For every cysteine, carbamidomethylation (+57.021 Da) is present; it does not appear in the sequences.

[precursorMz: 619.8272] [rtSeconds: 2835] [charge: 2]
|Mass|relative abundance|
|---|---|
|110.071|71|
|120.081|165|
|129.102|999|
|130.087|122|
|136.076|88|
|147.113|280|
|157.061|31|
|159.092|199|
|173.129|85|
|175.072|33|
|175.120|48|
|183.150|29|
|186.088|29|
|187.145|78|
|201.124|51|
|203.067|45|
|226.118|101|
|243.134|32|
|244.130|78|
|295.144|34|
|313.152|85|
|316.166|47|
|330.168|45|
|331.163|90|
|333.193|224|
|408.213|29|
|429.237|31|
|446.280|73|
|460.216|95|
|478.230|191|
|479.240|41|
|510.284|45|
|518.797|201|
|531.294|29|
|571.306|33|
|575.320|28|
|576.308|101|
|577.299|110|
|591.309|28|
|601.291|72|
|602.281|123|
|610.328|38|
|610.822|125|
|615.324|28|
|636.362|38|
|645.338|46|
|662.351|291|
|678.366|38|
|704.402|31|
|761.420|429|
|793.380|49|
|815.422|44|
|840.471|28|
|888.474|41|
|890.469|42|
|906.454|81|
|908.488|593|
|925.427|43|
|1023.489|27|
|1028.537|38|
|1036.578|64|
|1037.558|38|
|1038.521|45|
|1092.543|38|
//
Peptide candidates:
1. SDKFVSELWK, probability 99%
Calculated mass: 1237.6343 Da; Share of listed intensity explained: 77%; Species: Mus musculus; Measured neutral mass: 1237.640 Da; Order not shown by the fragments: none
Annotation:
| m/z | ion |
|---|---|
| 147.113 | y1 |
| 333.193 | y2 |
| 446.280 | y3 |
| 575.320 | y4 |
| 662.351 | y5 |
| 761.420 | y6 |
| 908.488 | y7 |
| 1036.578 | y8 |
| 518.797 | y8^2 |
| 576.308 | y9^2 |
| 203.067 | b2 |
| 331.163 | b3 |
| 478.230 | b4 |
| 577.299 | b5 |
| 793.380 | b7 |
| 906.454 | b8 |
| 1092.543 | b9 |
| 129.102 | y1-H2O |
| 130.087 | y1-NH3 |
| 316.166 | y2-NH3 |
| 890.469 | y7-H2O |
| 510.284 | y8-NH3^2 |
| 313.152 | b3-H2O |
| 460.216 | b4-H2O |
| 175.072 | a2 |
| 610.822 | p-H2O^2 |
| 243.134 | int. EL |
| 244.130 | int. DK |
| 330.168 | int. SEL |
| 429.237 | int. VSEL |
| 120.081 | F immonium |
| 159.092 | W immonium |

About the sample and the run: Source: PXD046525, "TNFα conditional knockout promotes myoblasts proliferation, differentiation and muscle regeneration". The sample comes from Mus musculus. Conditions of this sample: material: primary myoblasts; genotype: floxed control (Tnf flox); time: 2 days differentiation; extract: nuclear protein fraction. Digested with trypsin. MS/MS on Orbitrap Exploris 480, fragmentation by HCD.